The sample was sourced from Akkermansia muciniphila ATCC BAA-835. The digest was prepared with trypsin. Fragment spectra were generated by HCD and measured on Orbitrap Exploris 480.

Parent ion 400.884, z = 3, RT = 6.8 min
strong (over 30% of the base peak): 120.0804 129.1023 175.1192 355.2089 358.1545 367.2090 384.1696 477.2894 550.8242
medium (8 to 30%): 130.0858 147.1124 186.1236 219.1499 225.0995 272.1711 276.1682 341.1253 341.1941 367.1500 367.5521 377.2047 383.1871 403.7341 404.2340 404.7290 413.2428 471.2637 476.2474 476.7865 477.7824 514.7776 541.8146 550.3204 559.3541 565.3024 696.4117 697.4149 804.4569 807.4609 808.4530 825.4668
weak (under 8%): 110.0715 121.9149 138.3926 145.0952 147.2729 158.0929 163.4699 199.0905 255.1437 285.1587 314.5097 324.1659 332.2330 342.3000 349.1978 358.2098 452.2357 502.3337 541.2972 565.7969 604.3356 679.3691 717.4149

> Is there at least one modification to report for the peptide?
No, there is none to report.

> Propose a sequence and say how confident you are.
ATSHSLKAETR (confidence 99%)

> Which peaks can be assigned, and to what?
- 110.07: imm(H)
- 145.10: a2+
- 158.09: y1-NH3+
- 175.12: y1+
- 276.17: y2+
- 314.51: y8+++
- 377.20: y10+++
- 471.26: y8++
- 476.25: y4+
- 514.78: y9++
- 565.30: y10++
- 604.34: y5+
- 804.46: y7+